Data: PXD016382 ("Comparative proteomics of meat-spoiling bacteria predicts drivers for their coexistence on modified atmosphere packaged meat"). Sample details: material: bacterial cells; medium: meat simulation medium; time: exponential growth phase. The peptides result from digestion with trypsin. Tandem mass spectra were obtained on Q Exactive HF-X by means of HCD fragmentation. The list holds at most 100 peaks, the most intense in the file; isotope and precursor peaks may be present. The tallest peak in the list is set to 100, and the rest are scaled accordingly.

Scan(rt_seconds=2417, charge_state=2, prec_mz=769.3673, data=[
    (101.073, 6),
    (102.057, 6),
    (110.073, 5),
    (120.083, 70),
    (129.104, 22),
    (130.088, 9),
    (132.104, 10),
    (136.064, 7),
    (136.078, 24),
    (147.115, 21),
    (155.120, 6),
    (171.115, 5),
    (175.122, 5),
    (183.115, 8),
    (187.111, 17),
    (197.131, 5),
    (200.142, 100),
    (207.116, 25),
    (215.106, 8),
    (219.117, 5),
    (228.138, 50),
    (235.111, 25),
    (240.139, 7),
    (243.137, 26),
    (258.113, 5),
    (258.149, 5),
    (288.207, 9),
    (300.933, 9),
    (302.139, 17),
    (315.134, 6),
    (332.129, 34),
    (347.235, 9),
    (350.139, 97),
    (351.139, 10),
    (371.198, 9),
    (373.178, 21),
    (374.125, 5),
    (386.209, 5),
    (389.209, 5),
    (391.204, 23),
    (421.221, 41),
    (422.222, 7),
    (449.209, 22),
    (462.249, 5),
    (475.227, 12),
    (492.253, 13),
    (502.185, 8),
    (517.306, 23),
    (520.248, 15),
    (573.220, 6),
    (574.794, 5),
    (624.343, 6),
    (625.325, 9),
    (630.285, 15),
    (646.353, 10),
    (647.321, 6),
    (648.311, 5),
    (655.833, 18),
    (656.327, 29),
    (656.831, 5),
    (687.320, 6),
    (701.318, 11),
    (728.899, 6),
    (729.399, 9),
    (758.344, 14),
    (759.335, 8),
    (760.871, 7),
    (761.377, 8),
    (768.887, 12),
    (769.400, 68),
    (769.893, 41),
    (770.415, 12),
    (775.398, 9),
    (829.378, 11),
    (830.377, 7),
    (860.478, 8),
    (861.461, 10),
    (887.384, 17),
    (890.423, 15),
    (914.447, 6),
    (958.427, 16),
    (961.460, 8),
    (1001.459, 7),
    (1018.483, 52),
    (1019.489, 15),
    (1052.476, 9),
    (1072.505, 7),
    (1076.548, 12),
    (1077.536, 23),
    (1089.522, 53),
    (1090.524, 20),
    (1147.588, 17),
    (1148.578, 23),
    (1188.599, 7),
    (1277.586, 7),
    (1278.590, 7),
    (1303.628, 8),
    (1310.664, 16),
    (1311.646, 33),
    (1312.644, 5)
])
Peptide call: FSDVAGADEEKQEL
Confidence: secure
Not ruled out: none in contention
Mass error: +16.7 ppm
Bond coverage: 12 of 13
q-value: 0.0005
Precursor neutral mass: 1536.720 Da
Stretches of unproven order: F1-S2
Marked peaks: immonium Q at 101.073; immonium E at 102.057; immonium F at 120.083; y1 at 132.104; a2 at 207.116; VAG internal at 228.138; b2 at 235.111; y2-H2O at 243.137; SDV internal at 302.139; AGAD internal at 315.134; b3-H2O at 332.129; b3 at 350.139; b3 iso1 at 351.139; y3-H2O at 371.198; SDVA internal at 373.178; DEE internal at 374.125; EKQ internal at 386.209; y3 at 389.209; b4 at 449.209; a5 at 492.253; y4 at 517.306; b5 at 520.248; y5 at 646.353; b7 at 648.311; y13-NH3++ at 687.320; y6 at 775.398; y7 at 890.423; y8 at 961.460; y9-NH3 at 1001.459; y9 at 1018.483; y9 iso1 at 1019.489; y10-NH3 at 1072.505; y10 at 1089.522; y10 iso1 at 1090.524; y11 at 1188.599; b12 at 1277.586; b12 iso1 at 1278.590; y12 at 1303.628